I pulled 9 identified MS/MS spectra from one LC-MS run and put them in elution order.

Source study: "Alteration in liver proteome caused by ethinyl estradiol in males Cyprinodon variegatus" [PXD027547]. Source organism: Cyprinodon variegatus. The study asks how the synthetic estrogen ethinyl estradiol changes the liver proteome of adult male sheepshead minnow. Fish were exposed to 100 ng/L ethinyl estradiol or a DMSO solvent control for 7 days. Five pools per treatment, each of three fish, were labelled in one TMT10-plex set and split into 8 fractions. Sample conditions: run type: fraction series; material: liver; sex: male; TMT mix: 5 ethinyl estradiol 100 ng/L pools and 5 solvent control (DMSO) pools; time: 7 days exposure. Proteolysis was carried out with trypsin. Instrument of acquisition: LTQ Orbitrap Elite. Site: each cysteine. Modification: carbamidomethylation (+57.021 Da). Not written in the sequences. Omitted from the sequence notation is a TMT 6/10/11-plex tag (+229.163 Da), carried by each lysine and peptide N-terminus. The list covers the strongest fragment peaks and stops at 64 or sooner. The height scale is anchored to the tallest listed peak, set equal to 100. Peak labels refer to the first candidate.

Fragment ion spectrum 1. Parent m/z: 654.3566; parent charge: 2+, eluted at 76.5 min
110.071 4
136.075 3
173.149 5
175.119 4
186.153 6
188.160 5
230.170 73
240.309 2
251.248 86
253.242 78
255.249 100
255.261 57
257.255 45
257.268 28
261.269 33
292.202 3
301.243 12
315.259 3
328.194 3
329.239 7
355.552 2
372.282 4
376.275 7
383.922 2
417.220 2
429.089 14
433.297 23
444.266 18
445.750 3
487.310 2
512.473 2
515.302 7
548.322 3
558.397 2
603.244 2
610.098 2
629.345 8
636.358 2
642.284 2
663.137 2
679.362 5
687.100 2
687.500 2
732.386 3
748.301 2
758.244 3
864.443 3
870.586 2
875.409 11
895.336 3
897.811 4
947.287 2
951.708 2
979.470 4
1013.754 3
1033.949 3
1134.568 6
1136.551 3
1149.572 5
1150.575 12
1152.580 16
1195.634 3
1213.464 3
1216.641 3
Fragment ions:
376.275	y1 +K
433.297	y2 +G
548.322	y3 +D
679.362	y4 +M
864.443	y6 +AN
979.470	y7 +D
329.239	b1 +V
444.266	b2 +D
515.302	b3 +A
629.345	b4 +N
875.409	b6 +MD
301.243	a1
487.310	a3
230.170	whole tag
Shortlist:
- VDANMDGK: 90%
Formula: C49[13C]8H96N12[15N]2O18S
Error: +2.3 ppm
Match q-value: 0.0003
Residues whose order the peaks leave open: none

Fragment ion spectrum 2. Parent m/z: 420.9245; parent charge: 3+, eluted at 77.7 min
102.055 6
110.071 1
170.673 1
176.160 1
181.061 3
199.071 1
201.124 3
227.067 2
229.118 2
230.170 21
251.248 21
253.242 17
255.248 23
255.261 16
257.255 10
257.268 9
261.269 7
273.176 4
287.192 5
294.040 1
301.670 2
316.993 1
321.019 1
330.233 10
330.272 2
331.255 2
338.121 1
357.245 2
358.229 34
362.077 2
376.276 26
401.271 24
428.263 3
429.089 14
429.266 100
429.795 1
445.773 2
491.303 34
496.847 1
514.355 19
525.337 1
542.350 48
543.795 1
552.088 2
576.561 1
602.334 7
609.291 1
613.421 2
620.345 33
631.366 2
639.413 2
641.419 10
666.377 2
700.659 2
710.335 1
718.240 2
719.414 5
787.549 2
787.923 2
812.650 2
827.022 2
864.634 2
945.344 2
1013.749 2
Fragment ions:
376.276	y1 +K
491.303	y2 +D
620.345	y3 +E
719.414	y4 +V
287.192	b1 +G
358.229	b2 +A
429.266	b3 +A
542.350	b4 +I
641.419	b5 +V
602.334	y3-H2O
301.670	y3-H2O(2+)
330.233	a2
401.271	a3
514.355	a4
613.421	a5
201.124	internal VE-CO
229.118	internal VE
102.055	imm(E)
230.170	whole tag
Shortlist:
- GAAIVEDK: 99%
Formula: C50[13C]8H99N11[15N]2O17
Error: +2.0 ppm
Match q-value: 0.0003
Residues whose order the peaks leave open: none

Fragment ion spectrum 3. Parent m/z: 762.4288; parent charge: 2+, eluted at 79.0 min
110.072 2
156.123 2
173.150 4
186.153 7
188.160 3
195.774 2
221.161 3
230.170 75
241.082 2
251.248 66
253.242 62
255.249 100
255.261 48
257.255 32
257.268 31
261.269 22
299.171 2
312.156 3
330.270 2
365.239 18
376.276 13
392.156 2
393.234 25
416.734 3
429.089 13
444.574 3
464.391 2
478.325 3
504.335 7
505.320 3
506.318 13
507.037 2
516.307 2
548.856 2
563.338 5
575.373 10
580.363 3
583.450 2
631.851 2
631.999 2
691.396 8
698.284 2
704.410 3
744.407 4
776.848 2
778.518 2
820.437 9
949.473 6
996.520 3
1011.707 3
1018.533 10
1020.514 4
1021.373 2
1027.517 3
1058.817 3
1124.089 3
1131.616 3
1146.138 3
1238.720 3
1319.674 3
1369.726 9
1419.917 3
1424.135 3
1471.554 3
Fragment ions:
376.276	y1 +K
504.335	y2 +Q
575.373	y3 +A
704.410	y4 +E
1018.533	y7 +GQE
1131.616	y8 +L
393.234	b1 +Y
506.318	b2 +L
563.338	b3 +G
691.396	b4 +Q
820.437	b5 +E
949.473	b6 +E
1020.514	b7 +A
365.239	a1
478.325	a2
230.170	whole tag
Shortlist:
- YLGQEEAQK: 99%
Formula: C62[13C]8H112N14[15N]2O21
Error: +2.2 ppm
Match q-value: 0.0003
Residues whose order the peaks leave open: none

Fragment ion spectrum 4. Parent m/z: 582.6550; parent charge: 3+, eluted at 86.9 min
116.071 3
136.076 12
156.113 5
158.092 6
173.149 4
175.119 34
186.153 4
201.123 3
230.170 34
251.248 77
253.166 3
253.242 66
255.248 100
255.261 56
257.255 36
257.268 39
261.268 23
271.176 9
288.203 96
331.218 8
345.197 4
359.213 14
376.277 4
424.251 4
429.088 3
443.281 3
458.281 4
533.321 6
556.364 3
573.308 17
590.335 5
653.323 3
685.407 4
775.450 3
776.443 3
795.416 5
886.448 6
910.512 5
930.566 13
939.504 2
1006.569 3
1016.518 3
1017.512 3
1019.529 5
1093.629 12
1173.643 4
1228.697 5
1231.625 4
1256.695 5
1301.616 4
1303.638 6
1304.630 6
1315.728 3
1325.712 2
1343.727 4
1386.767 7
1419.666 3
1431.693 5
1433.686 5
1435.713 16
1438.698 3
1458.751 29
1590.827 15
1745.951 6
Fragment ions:
175.119	y1 +R
288.203	y2 +I
653.323	y5 +YSD
1173.643	y7 +KY
359.213	b1 +E
458.281	b2 +V
573.308	b3 +D
930.566	b4 +K
1093.629	b5 +Y
1256.695	b6 +Y
1343.727	b7 +S
1458.751	b8 +D
158.092	y1-NH3
271.176	y2-NH3
1325.712	b7-H2O
331.218	a1
1228.697	a6
1315.728	a7
1745.951	parent
136.076	imm(Y)
230.170	whole tag
Shortlist:
- EVDKYYSDIR: 99%
Formula: C73[13C]8H126N16[15N]2O24
Error: +1.7 ppm
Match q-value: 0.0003
Residues whose order the peaks leave open: none

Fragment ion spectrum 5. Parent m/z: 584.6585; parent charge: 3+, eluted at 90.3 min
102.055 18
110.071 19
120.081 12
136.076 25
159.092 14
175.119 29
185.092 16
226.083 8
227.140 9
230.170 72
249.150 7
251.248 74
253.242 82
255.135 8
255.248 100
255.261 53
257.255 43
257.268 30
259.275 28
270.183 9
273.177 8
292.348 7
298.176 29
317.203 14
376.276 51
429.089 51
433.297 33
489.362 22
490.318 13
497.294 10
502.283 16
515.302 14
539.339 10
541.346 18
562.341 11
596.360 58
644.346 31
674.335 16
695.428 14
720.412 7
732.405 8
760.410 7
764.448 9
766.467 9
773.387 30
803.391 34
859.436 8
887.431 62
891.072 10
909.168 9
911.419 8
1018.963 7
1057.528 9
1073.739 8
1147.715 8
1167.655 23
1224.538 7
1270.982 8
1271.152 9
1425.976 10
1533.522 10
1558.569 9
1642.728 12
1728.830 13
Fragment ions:
376.276	y1 +K
433.297	y2 +G
596.360	y3 +Y
695.428	y4 +V
766.467	y5 +A
317.203	b1 +S
515.302	b3 +PT
644.346	b4 +E
773.387	b5 +E
887.431	b6 +N
1057.528	b8 +VA
497.294	b3-H2O
859.436	a6
270.183	internal VAV
102.055	imm(E)
136.076	imm(Y)
230.170	whole tag
Shortlist:
- SPTEENVAVYGK: 99%
Formula: C72[13C]8H128N16[15N]2O25
Error: +1.7 ppm
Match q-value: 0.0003
Residues whose order the peaks leave open: P2-T3

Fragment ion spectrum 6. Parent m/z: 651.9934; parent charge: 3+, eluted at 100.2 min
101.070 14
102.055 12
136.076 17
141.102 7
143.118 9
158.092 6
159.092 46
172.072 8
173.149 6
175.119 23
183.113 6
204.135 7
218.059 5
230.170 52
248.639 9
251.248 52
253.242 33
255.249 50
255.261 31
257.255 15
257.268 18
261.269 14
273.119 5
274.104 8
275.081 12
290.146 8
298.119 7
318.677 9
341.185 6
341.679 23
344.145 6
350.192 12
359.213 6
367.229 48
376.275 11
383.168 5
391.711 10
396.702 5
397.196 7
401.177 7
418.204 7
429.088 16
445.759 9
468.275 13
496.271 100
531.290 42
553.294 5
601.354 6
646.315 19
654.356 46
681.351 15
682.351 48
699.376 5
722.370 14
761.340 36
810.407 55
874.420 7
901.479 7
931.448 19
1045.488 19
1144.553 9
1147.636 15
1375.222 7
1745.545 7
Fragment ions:
175.119	y1 +R
290.146	y2 +D
418.204	y3 +Q
531.290	y4 +I
646.315	y5 +D
761.340	y6 +D
874.420	y7 +L
931.448	y8 +G
1045.488	y9 +N
1144.553	y10 +V
367.229	b1 +H
496.271	b2 +E
248.639	b2(2+)
682.351	b3 +W
341.679	b3(2+)
810.407	b4 +Q
158.092	y1-NH3
273.119	y2-NH3
401.177	y3-NH3
396.702	b4-H2O(2+)
397.196	b4-NH3(2+)
468.275	a2
654.356	a3
172.072	internal NG
344.145	internal LDD
101.070	imm(Q)
102.055	imm(E)
159.092	imm(W)
230.170	whole tag
Shortlist:
- HEWQVNGLDDIQDR: 99%
Formula: C81[13C]4H129N24[15N]O28
Error: +2.1 ppm
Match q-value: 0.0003
Residues whose order the peaks leave open: none

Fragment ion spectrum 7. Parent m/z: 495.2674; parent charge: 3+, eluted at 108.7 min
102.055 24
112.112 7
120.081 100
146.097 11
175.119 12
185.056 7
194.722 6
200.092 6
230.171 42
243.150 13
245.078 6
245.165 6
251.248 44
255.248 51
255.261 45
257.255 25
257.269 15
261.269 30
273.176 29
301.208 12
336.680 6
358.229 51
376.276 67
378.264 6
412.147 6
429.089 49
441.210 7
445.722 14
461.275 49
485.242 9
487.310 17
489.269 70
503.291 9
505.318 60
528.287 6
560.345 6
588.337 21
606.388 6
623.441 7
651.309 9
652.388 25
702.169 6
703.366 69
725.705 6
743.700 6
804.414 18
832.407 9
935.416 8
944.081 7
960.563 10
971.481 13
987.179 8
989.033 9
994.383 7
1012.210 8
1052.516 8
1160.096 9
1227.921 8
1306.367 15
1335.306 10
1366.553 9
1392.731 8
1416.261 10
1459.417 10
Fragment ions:
376.276	y1 +K
505.318	y2 +E
652.388	y3 +F
301.208	b1 +A
358.229	b2 +G
489.269	b3 +M
588.337	b4 +V
703.366	b5 +D
832.407	b6 +E
487.310	y2-H2O
461.275	a3
560.345	a4
804.414	a6
245.078	internal DE
102.055	imm(E)
120.081	imm(F)
230.171	whole tag
Shortlist:
- AGMVDEFEK: 99%
Formula: C60[13C]8H108N12[15N]2O20S
Error: +0.6 ppm
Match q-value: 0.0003
Residues whose order the peaks leave open: none

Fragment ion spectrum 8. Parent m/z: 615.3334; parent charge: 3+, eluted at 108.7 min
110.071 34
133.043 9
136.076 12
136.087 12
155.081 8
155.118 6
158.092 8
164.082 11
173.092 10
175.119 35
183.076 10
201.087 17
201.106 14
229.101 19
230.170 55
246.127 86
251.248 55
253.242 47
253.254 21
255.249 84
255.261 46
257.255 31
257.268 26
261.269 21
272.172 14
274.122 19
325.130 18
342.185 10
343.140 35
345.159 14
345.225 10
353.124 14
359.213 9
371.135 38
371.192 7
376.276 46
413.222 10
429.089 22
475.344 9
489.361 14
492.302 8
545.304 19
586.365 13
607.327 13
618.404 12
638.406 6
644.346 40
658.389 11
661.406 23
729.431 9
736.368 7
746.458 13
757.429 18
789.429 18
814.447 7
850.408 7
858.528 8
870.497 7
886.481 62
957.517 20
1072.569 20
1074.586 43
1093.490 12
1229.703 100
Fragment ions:
376.276	y1 +K
475.344	y2 +V
638.406	y3 +Y
413.222	y8(3+)
492.302	b2 +YV
607.327	b3 +D
736.368	b4 +E
850.408	b5 +N
1093.490	b7 +QD
136.076	imm(Y)
230.170	whole tag
Shortlist:
- YVDENQDLYVK: 90%
Formula: C78[13C]8H132N16[15N]2O26
Error: +0.8 ppm
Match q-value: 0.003
Residues whose order the peaks leave open: Y1-V2, Q6-D7

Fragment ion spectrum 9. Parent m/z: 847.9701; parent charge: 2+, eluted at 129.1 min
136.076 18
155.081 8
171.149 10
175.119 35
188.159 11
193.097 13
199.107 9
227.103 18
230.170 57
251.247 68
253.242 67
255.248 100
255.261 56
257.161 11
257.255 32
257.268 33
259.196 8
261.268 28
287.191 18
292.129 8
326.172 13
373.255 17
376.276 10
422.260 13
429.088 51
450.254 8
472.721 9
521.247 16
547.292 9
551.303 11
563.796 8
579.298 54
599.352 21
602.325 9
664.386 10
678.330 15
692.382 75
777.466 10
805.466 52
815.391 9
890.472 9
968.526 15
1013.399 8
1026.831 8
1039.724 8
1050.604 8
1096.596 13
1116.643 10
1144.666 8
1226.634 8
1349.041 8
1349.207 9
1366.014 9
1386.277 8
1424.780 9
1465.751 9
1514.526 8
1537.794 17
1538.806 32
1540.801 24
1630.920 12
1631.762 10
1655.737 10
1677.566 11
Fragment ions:
175.119	y1 +R
373.255	y3 +VV
599.352	y5 +PE
890.472	y7 +YQ
1116.643	y9 +LL
287.191	b1 +G
450.254	b2 +Y
579.298	b3 +E
692.382	b4 +L
805.466	b5 +L
968.526	b6 +Y
1096.596	b7 +Q
257.161	y2-NH3
259.196	a1
422.260	a2
551.303	a3
664.386	a4
777.466	a5
326.172	internal PEV
136.076	imm(Y)
230.170	whole tag
Shortlist:
- GYELLYQPEVVR: 99%
Formula: C76[13C]4H124N17[15N]O22
Error: +0.8 ppm
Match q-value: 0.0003
Residues whose order the peaks leave open: P8-E9